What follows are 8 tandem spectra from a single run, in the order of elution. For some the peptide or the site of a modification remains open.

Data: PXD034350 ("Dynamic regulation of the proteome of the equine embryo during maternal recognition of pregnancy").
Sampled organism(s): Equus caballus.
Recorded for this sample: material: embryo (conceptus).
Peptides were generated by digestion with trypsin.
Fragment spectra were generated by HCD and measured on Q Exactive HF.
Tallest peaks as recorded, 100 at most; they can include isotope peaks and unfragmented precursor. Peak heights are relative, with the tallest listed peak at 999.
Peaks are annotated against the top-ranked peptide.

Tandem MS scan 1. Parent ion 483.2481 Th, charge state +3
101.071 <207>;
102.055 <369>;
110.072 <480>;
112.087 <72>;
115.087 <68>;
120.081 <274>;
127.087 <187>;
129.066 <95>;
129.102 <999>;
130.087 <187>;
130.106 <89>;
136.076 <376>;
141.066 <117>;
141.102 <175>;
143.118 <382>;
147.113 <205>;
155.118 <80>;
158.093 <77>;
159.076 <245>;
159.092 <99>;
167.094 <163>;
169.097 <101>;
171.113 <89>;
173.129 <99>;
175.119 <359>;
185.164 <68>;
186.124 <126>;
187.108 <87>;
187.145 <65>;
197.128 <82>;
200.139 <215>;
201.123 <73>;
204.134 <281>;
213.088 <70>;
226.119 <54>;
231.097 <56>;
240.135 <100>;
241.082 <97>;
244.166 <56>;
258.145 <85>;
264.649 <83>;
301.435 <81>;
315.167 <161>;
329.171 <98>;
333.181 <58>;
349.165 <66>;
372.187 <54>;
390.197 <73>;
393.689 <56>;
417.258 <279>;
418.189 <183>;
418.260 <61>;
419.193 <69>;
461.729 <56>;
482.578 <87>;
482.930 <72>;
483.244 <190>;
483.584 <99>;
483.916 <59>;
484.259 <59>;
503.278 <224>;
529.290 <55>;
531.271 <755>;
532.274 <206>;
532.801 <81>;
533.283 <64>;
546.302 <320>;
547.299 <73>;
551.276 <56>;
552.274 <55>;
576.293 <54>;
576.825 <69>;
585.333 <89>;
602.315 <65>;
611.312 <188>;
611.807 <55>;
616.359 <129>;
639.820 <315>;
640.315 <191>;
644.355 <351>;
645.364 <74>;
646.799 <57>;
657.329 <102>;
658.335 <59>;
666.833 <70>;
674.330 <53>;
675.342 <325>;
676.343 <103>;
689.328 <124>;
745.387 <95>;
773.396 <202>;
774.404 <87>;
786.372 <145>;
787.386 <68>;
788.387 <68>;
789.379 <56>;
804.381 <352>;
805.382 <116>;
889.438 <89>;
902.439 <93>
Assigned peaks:
- y1 +R, 175.119
- y4 +GGK, 417.258
- y5 +E, 546.302
- y6 +E, 675.342
- y7 +E, 804.381
- b3 +(carb)-RMS, 418.189
- b4 +L, 531.271
- b5 +I, 644.355
- b6 +E, 773.396
- b7 +E, 902.439
- y1-NH3, 158.093
- y5-H2O++, 264.649
- y6-H2O, 657.329
- y6-H2O++, 329.171
- y7-H2O, 786.372
- y7-H2O++, 393.689
- a3, 390.197
- a4, 503.278
- a5, 616.359
- internal EGGK, 372.187
- immonium E, 102.055
- immonium R-NH3, 112.087
- y4 13C, 418.260
- b3 13C, 419.193
- b4 13C, 532.274
- b5 13C, 645.364
- y6-H2O 13C, 658.335
- y6 13C, 676.343
- b6 13C, 774.404
- y7 13C, 805.382
Candidate: (carb)-RMSLIEEEGGKR
Chance of being right: 70%
Could also be: another sequence or form (30%)

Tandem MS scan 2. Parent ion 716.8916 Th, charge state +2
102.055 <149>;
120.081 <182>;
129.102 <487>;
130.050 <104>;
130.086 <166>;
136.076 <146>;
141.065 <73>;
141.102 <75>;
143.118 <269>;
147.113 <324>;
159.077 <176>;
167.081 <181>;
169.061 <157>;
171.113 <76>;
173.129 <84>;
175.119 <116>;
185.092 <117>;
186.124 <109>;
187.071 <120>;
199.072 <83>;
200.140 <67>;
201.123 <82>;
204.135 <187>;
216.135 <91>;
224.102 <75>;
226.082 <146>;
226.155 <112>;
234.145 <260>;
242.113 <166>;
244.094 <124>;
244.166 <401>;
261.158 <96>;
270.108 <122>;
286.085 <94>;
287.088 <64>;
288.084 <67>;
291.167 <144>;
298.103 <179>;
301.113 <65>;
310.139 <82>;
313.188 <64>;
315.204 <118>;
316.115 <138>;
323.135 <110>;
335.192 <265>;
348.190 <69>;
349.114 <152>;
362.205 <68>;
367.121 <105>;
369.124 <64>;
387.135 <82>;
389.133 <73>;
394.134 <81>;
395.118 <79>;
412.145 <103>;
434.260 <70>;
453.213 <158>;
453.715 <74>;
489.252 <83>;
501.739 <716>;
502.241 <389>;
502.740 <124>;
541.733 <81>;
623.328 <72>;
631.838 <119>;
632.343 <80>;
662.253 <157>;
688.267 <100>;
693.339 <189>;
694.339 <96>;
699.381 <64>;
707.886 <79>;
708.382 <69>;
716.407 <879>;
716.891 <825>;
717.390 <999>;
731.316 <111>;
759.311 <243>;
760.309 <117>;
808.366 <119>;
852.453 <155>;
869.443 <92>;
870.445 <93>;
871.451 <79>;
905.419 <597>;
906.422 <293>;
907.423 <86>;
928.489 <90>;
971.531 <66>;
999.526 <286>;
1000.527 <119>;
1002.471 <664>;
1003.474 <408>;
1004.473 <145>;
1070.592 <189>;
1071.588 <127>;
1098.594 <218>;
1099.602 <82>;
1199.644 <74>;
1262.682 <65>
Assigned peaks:
- y1 +K, 147.113
- y2 +S, 234.145
- y3 +T, 335.192
- y4 +V, 434.260
- y10, 1262.682
- y10++, 631.838
- b2 +AV, 171.113
- b7, 852.453
- b8 +F, 999.526
- b9 +V, 1098.594
- b10 +T, 1199.644
- y1-H2O, 129.102
- y1-NH3, 130.086
- y2-H2O, 216.135
- y10-NH3++, 623.328
- a2, 143.118
- a8, 971.531
- a9, 1070.592
- p-H2O++, 707.886
- p++, 716.891
- internal FVT, 348.190
- immonium E, 102.055
- immonium F, 120.081
- y10++ 13C, 632.343
- p-H2O++ 13C, 708.382
- p++ 13C, 717.390
- b8 13C, 1000.527
- a9 13C, 1071.588
- b9 13C, 1099.602
Candidate: AVPRE(cam)ELFVTSK
Chance of being right: 35%
Could also be: AVPREE(cam)LFVTSK (35%); another sequence or form (30%)
Same sequence; the site is what is uncertain.

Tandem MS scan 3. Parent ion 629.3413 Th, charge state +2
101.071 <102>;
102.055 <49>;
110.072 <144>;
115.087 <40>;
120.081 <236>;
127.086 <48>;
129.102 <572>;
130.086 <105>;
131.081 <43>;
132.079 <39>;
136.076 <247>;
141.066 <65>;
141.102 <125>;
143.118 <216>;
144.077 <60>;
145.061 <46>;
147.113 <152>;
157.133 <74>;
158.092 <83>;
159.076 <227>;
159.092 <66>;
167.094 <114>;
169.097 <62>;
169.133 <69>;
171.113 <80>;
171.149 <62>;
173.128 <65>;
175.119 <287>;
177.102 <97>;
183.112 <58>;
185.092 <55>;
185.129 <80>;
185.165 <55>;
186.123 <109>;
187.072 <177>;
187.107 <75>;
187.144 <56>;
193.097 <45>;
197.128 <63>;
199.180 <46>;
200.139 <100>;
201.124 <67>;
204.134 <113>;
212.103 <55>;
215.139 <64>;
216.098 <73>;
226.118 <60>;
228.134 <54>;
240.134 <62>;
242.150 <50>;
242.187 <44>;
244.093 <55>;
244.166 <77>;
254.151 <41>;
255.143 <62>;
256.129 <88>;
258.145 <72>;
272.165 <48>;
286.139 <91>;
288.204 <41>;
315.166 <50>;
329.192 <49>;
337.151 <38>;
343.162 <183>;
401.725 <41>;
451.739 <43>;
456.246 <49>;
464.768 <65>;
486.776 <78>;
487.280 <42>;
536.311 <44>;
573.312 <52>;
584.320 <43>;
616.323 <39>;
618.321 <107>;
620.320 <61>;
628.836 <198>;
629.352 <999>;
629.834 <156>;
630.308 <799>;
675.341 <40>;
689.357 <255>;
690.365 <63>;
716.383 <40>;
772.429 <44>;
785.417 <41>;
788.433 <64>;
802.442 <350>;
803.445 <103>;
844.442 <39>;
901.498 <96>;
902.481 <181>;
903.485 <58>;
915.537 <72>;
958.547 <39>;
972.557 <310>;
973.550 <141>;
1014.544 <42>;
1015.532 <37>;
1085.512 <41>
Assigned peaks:
- y1 +R, 175.119
- y4 +E(cam)EK, 618.321
- y5 +A, 689.357
- y6 +L, 802.442
- y6++, 401.725
- y8 +GI, 972.557
- y8++, 486.776
- y9++ +V, 536.311
- b2 +DA, 187.072
- b3 +V, 286.139
- b4 +G, 343.162
- b5 +I, 456.246
- y1-NH3, 158.092
- y6-NH3, 785.417
- a2, 159.076
- a3, 258.145
- a4, 315.166
- internal AVG, 228.134
- immonium E, 102.055
- y8++ 13C, 487.280
- y5 13C, 690.365
- y6 13C, 803.445
Candidate: DAVGILAE(cam)EKR
Chance of being right: 30%
Could also be: DAVGILAEE(cam)KR (30%); DAVGILAEEK(cam)R (10%); another sequence or form (30%)
Same sequence; the site is what is uncertain.

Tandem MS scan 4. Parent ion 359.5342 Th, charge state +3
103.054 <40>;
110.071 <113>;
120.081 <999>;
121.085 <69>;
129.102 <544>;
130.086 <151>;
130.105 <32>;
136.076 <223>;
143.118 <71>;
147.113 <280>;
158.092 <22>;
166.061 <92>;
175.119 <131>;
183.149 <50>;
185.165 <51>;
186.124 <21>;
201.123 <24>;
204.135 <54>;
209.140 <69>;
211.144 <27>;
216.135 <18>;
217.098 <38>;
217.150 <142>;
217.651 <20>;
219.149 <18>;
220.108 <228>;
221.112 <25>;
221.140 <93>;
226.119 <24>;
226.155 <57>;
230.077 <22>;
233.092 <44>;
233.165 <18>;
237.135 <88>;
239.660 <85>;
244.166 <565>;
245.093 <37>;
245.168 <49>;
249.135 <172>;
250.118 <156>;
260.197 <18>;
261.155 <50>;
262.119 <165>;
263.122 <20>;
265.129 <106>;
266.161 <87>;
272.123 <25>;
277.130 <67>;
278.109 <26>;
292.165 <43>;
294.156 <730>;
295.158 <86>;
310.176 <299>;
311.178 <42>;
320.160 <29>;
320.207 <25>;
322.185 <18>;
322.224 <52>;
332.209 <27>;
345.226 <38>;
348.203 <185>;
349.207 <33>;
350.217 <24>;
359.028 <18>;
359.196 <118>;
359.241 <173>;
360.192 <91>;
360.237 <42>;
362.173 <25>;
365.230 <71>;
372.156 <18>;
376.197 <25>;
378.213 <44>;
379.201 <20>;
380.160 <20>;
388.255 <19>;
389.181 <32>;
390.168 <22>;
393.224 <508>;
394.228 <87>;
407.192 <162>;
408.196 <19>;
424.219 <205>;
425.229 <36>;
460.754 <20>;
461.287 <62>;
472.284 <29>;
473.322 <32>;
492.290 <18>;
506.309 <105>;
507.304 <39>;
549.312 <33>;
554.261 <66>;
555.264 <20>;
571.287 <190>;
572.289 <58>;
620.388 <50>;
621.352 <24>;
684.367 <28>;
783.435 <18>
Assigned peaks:
- y1 +K, 147.113
- y2 +Y, 310.176
- y3 +N, 424.219
- y4 +F, 571.287
- y5 +I, 684.367
- y6 +V, 783.435
- y7++ +H, 460.754
- b2 +(cam)-VH, 294.156
- b3 +V, 393.224
- b4 +I, 506.309
- y1-NH3, 130.086
- y2-H2O, 292.165
- y3-NH3, 407.192
- y4-NH3, 554.261
- a1, 129.102
- a2, 266.161
- a3, 365.230
- internal HV-CO, 209.140
- internal HV, 237.135
- internal FN, 262.119
- internal HVI, 350.217
- immonium H, 110.071
- immonium F, 120.081
- immonium Y, 136.076
- immonium F 13C, 121.085
- a1 13C, 130.105
- internal FN 13C, 263.122
- b2 13C, 295.158
- y2 13C, 311.178
- b3 13C, 394.228
- y3-NH3 13C, 408.196
- y4-NH3 13C, 555.264
- y4 13C, 572.289
Candidate: (cam)-VHVIFNYK
Chance of being right: 75%
Could also be: VH(cam)VIFNYK (10%)
Same sequence; the site is what is uncertain.

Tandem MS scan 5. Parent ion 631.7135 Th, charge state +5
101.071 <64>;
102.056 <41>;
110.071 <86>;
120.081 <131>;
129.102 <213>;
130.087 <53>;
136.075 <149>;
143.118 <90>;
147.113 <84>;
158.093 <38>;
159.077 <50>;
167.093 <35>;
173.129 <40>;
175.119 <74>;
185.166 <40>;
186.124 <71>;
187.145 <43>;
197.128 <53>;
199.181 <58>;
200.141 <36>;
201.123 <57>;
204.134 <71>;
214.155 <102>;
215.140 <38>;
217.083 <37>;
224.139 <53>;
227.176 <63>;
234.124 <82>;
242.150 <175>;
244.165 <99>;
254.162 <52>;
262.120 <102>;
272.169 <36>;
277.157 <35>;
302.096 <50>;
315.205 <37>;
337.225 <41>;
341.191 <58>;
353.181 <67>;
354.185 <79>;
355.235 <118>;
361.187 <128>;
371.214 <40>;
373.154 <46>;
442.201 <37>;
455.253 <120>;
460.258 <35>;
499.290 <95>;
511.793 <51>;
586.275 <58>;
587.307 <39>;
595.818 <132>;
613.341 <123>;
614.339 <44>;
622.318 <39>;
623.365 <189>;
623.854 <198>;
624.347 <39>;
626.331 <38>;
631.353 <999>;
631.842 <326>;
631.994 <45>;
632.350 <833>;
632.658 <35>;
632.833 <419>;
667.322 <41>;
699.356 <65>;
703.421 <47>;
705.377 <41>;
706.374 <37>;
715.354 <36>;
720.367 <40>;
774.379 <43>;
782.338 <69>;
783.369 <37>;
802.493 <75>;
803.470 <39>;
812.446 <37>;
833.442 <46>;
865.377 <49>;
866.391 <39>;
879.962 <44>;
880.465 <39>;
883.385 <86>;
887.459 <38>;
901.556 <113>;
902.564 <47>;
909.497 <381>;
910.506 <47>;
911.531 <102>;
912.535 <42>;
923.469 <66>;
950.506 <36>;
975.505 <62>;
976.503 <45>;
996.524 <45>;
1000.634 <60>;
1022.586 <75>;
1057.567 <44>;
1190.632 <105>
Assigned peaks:
- y1 +K, 147.113
- y3 +PA, 315.205
- y5 +PS, 499.290
- y17++, 879.962
- y21+++, 720.367
- b2 +RP, 254.162
- b3 +S, 341.191
- b6 +PND, 667.322
- b7 +D, 782.338
- b8 +T, 883.385
- b8++, 442.201
- y1-H2O, 129.102
- y1-NH3, 130.087
- y2-H2O, 200.141
- y2-NH3, 201.123
- b8-H2O, 865.377
- immonium E, 102.056
- immonium H, 110.071
- y17++ 13C, 880.465
Candidate: RPSPNDDTLDEGVGLVHSSTAAEH(cam)IPSPAK
Chance of being right: 15%
Could also be: RPSPNDDTLDEGVGLVH(cam)SSTAAEHIPSPAK (15%); RPSPNDDTLDEGVGLVHSSTAAE(cam)HIPSPAK (10%); another sequence or form (60%)
Same sequence; the site is what is uncertain.

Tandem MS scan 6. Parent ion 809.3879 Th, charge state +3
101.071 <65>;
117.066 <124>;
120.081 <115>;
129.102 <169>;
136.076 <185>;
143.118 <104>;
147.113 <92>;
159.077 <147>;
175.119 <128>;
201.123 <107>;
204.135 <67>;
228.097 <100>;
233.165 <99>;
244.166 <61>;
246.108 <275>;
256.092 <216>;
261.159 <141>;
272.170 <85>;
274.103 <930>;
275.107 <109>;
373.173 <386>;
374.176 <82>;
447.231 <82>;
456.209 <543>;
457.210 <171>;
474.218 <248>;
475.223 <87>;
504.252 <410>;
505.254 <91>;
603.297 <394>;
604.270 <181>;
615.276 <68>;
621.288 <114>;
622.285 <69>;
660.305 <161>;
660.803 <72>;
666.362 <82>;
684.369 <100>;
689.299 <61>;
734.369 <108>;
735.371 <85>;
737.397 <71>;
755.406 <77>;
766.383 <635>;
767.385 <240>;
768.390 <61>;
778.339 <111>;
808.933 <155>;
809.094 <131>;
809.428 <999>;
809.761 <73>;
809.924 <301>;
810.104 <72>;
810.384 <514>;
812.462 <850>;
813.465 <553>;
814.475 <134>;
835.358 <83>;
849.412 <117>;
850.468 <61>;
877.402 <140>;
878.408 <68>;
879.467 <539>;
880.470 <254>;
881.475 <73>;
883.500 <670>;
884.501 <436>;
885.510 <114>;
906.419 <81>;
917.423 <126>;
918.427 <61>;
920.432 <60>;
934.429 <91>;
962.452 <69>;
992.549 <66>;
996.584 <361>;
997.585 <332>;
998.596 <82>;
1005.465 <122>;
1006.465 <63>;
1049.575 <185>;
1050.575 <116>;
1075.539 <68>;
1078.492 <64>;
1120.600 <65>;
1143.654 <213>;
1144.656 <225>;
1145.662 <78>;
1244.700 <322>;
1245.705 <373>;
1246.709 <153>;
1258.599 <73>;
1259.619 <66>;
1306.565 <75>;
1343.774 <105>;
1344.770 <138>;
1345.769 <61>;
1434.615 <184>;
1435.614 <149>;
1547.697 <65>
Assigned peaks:
- y1 +R, 175.119
- y4 +SAN, 447.231
- y5 +G, 504.252
- y7 +YV, 766.383
- y8 +I, 879.467
- y9 +I, 992.549
- y10 +G, 1049.575
- y11 +A, 1120.600
- b5, 615.276
- b6 +Y, 778.339
- b7 +V, 877.402
- b8 +Q, 1005.465
- b10 +ED(cam), 1306.565
- b11++ +A, 689.299
- b12 +G, 1434.615
- b13 +I, 1547.697
- y17-NH3++, 962.452
- a7, 849.412
- immonium Q, 101.071
- immonium Y, 136.076
- y5 13C, 505.254
- y7 13C, 767.385
- y7 13C2, 768.390
- b7 13C, 878.408
- y8 13C, 880.470
- y8 13C2, 881.475
- b8 13C, 1006.465
- y10 13C, 1050.575
- b12 13C, 1435.614
Candidate: AEREEYVQED(cam)AGIIYVGSANR
Chance of being right: 40%
Could also be: AEREEYVQE(cam)DAGIIYVGSANR (35%); another sequence or form (25%)
Same sequence; the site is what is uncertain.

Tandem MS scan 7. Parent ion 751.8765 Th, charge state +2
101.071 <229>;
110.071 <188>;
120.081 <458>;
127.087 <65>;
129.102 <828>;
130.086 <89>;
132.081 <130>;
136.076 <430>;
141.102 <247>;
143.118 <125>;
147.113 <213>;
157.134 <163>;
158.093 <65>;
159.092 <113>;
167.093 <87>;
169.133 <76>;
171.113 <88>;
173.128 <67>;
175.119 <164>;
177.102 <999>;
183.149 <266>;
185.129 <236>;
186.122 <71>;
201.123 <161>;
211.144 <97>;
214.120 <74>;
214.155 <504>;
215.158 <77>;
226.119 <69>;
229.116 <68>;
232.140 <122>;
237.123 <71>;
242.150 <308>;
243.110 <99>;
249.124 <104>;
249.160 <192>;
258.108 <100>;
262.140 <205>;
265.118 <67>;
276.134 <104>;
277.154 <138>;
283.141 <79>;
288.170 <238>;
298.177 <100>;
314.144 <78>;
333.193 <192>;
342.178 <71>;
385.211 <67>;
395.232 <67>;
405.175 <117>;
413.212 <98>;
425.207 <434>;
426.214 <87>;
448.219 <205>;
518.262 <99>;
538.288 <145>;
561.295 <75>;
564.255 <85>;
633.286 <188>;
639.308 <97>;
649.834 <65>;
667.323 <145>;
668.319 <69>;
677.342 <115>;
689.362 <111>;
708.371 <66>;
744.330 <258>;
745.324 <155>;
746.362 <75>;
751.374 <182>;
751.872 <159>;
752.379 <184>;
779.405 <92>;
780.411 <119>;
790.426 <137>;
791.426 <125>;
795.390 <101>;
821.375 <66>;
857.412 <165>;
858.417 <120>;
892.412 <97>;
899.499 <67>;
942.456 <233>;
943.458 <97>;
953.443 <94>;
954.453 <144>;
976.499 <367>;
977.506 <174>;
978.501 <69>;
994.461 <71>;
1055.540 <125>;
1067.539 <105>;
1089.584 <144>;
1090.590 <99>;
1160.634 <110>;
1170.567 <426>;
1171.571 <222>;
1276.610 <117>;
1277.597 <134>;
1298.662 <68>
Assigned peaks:
- y1 +K, 147.113
- y2 +D, 262.140
- y3 +Y, 425.207
- y4 +I, 538.288
- y5 +E, 667.323
- y6 +Q, 795.390
- y7 +F, 942.456
- y8 +I, 1055.540
- y9 +D, 1170.567
- y10 +K, 1298.662
- y10++, 649.834
- b2 +(cam)-FK, 333.193
- b3 +D, 448.219
- b5 +IF, 708.371
- y1-H2O, 129.102
- y1-NH3, 130.086
- a1, 177.102
- internal FQE, 405.175
- internal IFQE, 518.262
- immonium Q, 101.071
- immonium F, 120.081
- immonium Y, 136.076
- y3 13C, 426.214
- y7 13C, 943.458
- y9 13C, 1171.571
Candidate: (cam)-FKDIFQEIYDK
Chance of being right: 90%

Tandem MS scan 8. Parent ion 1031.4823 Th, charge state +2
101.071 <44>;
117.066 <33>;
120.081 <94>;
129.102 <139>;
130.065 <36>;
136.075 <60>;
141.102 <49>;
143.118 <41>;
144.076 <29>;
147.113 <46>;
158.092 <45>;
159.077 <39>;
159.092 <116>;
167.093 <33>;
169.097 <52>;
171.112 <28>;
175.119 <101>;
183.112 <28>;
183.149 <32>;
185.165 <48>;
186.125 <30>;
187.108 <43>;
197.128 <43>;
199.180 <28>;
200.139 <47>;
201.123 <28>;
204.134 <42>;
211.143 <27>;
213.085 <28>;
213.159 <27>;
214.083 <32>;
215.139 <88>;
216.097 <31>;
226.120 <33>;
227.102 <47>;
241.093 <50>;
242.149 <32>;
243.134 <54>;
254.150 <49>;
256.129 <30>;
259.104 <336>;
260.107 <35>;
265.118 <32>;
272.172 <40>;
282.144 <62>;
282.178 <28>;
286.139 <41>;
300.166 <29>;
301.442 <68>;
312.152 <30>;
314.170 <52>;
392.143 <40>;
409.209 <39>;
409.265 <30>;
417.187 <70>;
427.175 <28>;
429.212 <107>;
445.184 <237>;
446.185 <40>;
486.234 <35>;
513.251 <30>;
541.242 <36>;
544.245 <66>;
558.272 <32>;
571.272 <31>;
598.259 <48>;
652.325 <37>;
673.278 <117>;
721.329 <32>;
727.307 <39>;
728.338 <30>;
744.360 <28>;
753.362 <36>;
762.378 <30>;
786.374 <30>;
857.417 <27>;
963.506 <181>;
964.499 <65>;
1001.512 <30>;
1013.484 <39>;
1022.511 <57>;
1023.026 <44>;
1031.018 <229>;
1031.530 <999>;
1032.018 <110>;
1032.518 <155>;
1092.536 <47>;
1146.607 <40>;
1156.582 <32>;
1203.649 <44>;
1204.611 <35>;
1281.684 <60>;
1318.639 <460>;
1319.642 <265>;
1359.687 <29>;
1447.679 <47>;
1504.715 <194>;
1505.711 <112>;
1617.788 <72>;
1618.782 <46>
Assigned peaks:
- y1 +R, 175.119
- y5, 652.325
- y6 +T, 753.362
- y8 +PL, 963.506
- y9 +E, 1092.536
- y11 +PE, 1318.639
- y12 +E, 1447.679
- y13 +G, 1504.715
- y14 +L, 1617.788
- b2 +(cam)-SN, 259.104
- b3 +W, 445.184
- b4 +L, 558.272
- y1-NH3, 158.092
- b2-H2O, 241.093
- b3-H2O, 427.175
- b4-NH3, 541.242
- b5-NH3, 598.259
- b6-NH3, 727.307
- a1, 117.066
- a3, 417.187
- internal LG-CO, 143.118
- internal TG, 159.077
- internal LG, 171.112
- internal PL-CO, 183.149
- internal LT-H2O, 197.128
- internal PL, 211.143
- internal LT, 215.139
- internal EP, 227.102
- internal WLGE, 486.234
- immonium F, 120.081
- immonium W, 159.092
- b2 13C, 260.107
- b3 13C, 446.185
- y11 13C, 1319.642
- y13 13C, 1505.711
- y14 13C, 1618.782
Candidate: (cam)-SNWLGEPEEPLTGFSWR
Chance of being right: 55%
Could also be: another sequence or form (45%)